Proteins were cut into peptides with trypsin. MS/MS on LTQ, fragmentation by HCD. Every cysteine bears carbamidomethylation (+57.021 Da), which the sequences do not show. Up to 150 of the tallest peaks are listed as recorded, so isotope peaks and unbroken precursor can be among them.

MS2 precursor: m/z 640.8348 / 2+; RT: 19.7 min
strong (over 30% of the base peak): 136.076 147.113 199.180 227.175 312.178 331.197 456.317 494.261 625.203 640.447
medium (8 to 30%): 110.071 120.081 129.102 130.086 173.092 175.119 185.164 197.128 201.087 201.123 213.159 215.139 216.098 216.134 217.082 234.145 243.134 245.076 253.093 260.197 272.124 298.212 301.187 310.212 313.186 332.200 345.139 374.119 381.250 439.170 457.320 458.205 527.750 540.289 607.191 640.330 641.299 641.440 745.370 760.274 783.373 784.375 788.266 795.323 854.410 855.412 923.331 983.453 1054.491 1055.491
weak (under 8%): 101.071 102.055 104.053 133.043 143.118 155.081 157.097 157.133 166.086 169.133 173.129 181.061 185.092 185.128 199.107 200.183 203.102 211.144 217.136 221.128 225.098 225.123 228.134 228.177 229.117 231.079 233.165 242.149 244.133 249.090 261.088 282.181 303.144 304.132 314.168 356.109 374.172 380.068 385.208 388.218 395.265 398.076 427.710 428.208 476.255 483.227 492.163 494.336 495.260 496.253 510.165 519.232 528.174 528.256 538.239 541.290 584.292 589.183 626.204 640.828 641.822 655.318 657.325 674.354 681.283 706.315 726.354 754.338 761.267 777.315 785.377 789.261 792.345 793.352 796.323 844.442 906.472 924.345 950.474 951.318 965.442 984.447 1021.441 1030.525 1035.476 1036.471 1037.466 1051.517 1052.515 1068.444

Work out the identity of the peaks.
y1 (175.12), y2 (312.18), y4 (540.29), y5 (655.32), y6 (726.35), y7 (783.37), y8 (854.41), y8++ (427.71), y9 (983.45), y10 (1054.49), y10++ (527.75), y11++ (584.29), b2 (227.18), b3 (298.21), y9-H2O (965.44), y9-H2O++ (483.23), y10-H2O (1036.47), y10-NH3 (1037.47), y10-NH3++ (519.23), a2 (199.18), int(AEA) (272.12), int(LAEA) (385.21), immonium E (102.06), immonium H (110.07), a2 M+1 (200.18), b2 M+1 (228.18), y8++ M+1 (428.21), y10++ M+1 (528.26), y4 M+1 (541.29), y7 M+1 (784.38), y7 M+2 (785.38), y8 M+1 (855.41), y10 M+1 (1055.49)

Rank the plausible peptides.
LLAEAGADLDHR
Assignment confidence: 99%

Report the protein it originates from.
Signal recognition particle 43 kDa protein, chloroplastic (CAO, O22265), residues 178 to 189 (other genes whose proteins hold it: 3).